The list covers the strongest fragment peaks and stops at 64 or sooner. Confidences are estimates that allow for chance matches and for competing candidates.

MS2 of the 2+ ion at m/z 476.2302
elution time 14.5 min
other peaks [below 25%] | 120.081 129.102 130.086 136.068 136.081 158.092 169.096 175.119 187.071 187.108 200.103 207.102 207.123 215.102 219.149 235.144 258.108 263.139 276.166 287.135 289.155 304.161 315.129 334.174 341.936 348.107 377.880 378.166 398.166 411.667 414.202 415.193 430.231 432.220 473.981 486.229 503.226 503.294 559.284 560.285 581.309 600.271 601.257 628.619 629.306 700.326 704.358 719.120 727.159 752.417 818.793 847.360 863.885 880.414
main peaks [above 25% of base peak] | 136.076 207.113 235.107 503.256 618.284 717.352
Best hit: AYVDAQER
Estimated confidence: 0.99
Molecular formula: C40H62N12O15
Calculated monoisotopic mass: 950.4458 Da
Cleavages seen: 7 of 7
Precursor neutral mass: 950.446 Da
Order not fixed by the main ion series: none
Annotated peaks:
136.08 imm(Y)
158.09 y(1)-NH3+
175.12 y(1)+
187.07 int. DA
187.11 int. VD-CO
200.10 int. AQ
207.11 a(2)+
215.10 int. VD
235.11 b(2)+
235.14 int. YV-CO
258.11 int. QE
263.14 int. YV
287.14 y(2)-NH3+
304.16 y(2)+
315.13 int. DAQ
334.17 b(3)+
378.17 int. YVD
415.19 y(3)-NH3+
432.22 y(3)+
486.23 y(4)-NH3+
503.26 y(4)+
600.27 y(5)-H2O+
601.26 y(5)-NH3+
618.28 y(5)+
700.33 y(6)-NH3+
717.35 y(6)+
880.41 y(7)+

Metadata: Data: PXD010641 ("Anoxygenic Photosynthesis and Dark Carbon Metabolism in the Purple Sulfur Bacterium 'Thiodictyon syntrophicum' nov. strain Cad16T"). In terms of species, the sample is from Candidatus Thiodictyon syntrophicum str. Cad16. Purple sulfur bacterium str. Cad16T cultures were incubated in dialysis bags in the Lake Cadagno chemocline for three months. Samples were taken during day (light) and night (dark) to compare the proteome by label-free quantitative proteomics. Sample details: strain: Cad16T; genome: GCA_002813775.1; material: cells from in situ dialysis bag culture; medium: autotrophic Pfennig's medium II; setting: Lake Cadagno chemocline, in situ. Proteins were cut into peptides with trypsin. Fragmentation by HCD; spectra measured on Q Exactive.